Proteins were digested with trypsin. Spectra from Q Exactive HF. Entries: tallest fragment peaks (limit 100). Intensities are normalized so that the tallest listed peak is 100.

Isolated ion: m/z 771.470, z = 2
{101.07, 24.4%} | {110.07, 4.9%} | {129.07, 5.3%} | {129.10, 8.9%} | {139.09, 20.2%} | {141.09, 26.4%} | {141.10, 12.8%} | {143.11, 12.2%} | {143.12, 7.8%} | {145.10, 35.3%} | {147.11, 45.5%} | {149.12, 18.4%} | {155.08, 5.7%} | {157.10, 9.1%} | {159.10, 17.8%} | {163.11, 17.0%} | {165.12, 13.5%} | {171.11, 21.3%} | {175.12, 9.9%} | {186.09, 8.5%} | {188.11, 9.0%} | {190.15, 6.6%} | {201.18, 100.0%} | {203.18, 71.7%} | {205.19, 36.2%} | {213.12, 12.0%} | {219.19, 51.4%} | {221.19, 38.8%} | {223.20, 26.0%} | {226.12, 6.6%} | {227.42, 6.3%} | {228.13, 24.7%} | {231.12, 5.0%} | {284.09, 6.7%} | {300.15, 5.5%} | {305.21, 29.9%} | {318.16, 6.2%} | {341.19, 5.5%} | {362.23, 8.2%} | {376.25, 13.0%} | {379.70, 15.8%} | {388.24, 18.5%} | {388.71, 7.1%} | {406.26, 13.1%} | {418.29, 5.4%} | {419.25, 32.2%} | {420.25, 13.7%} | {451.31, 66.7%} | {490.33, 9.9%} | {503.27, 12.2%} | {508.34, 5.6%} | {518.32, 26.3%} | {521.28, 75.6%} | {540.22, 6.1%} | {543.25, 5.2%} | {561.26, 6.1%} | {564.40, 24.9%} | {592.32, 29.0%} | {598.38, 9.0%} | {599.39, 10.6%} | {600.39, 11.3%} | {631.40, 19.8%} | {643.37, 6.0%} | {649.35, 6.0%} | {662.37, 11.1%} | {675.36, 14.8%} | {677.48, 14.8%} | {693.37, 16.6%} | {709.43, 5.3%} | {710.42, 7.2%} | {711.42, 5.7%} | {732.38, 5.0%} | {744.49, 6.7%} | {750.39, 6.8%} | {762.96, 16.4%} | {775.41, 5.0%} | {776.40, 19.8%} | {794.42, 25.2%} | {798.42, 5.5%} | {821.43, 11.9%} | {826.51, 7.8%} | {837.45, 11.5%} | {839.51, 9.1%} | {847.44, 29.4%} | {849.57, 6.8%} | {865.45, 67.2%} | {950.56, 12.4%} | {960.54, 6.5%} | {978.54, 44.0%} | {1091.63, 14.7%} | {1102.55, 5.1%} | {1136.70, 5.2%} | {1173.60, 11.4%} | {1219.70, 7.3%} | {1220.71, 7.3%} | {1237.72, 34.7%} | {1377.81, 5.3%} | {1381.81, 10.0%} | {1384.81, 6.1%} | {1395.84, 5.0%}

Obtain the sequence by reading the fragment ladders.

A neutral mass of 1540.925 Da follows from the precursor at m/z 771.470 with charge 2+.

y ions, from the C-terminus, starting at water plus a proton (19.018):
y1 451.31: +432.29 = K(+304.21)
y2 564.40: +113.09 = L/I
y3 677.48: +113.08 = L/I
y5 849.57: +172.09 = a gap that fits A + T (order open)
Last y ion to MH+: 692.36 = a gap that this step does not resolve

b-ion ladder, read starting at the N-terminus, from a single proton (1.007):
b1 406.26: +405.25 = T with the terminal +304.21
b2 521.28: +115.02 = D
b3 592.32: +71.04 = A
b4 693.37: +101.05 = T
b5 794.42: +101.05 = T
b6 865.45: +71.03 = A
b7 978.54: +113.09 = L/I
b8 1091.63: +113.09 = L/I
Going from the last b ion to the whole peptide (MH+ minus water): 432.29 = K(+304.21)

For the matched peptide, [+304.2054]-TDATTAIIK[+304.2054], the calculated mass is 1540.929 Da. The masses do not tell L from I, so that choice is not read from the ladders.

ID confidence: near certain
Assignments: [(305.21, "whole tag"), (406.26, "b1"), (451.31, "y1"), (503.27, "b2-H2O"), (521.28, "b2"), (564.40, "y2"), (592.32, "b3"), (675.36, "b4-H2O"), (677.48, "y3"), (693.37, "b4"), (762.96, "precursor-NH3^2+"), (776.40, "b5-H2O"), (794.42, "b5"), (837.45, "a6"), (847.44, "b6-H2O"), (849.57, "y5"), (865.45, "b6"), (978.54, "b7"), (1091.63, "b8")]